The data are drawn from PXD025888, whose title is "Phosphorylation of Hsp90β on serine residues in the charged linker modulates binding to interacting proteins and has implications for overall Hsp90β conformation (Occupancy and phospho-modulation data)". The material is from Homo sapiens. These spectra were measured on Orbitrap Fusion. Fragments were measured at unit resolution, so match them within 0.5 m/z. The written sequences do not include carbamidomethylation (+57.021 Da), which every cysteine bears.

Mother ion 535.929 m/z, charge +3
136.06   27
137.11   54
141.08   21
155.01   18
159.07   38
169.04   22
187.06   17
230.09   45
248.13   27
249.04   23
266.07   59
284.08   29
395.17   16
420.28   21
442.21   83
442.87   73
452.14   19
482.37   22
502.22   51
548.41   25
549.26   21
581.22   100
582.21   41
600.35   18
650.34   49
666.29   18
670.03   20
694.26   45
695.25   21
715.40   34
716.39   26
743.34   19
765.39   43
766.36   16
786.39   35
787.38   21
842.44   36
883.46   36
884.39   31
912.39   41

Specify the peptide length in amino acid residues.
Its length is 13 residues.

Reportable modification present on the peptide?
Yes. To report: a heavy SILAC label on K11 and a heavy SILAC label on K13.

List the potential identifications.
HQEGEIFDTEK[Label:13C(6)15N(2)]EK[Label:13C(6)15N(2)] (99%)

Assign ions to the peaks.
y1-18 137.11
y1 155.01
b2-18 248.13
b2 266.07
y2 284.08
b3 395.17
y3 420.28
b4 452.14
y4 549.26
b5 581.22
b5 M+1 582.21
y5 650.34
b6 694.26
b6 M+1 695.25
y6 765.39
y6 M+1 766.36
y7 912.39

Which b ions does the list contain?
b2, b3, b4, b5 and b6.

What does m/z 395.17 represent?
At m/z 395.17 the ion is b3, which denotes the first 3 residues (HQE), charge 1+.